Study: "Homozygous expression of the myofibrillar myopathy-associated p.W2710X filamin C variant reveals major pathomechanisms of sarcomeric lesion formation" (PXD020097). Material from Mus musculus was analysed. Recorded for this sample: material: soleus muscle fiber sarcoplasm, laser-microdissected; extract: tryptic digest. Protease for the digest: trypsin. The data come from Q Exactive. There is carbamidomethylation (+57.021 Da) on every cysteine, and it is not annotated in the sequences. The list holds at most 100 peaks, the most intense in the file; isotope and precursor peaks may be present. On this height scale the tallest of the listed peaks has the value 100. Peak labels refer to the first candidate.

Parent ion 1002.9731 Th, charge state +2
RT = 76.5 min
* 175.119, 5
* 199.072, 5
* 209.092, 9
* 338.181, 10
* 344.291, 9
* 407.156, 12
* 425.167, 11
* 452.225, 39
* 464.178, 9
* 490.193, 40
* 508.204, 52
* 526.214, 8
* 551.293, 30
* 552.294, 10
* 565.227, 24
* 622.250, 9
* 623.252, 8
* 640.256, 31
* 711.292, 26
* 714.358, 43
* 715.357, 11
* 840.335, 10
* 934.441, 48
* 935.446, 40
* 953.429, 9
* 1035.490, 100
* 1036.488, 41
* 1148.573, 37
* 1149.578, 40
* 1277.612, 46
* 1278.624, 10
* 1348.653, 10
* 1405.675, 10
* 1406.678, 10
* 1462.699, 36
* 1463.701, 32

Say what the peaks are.
175.119 y1
209.092 b2-NH3
338.181 y2
425.167 b4-NH3
452.225 y3
526.214 b5-NH3
551.293 y4
552.294 y4 iso1
640.256 b7-NH3
711.292 b8-NH3
714.358 y5
715.357 y5 iso1
840.335 b9-NH3
934.441 y7
935.446 y7 iso1
953.429 b10-NH3
1035.490 y8
1036.488 y8 iso1
1148.573 y9
1149.578 y9 iso1
1277.612 y10
1278.624 y10 iso1
1348.653 y11
1405.675 y12
1406.678 y12 iso1
1462.699 y13
1463.701 y13 iso1

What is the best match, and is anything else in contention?
QPDTTGGAEITGYYVNYR (99%)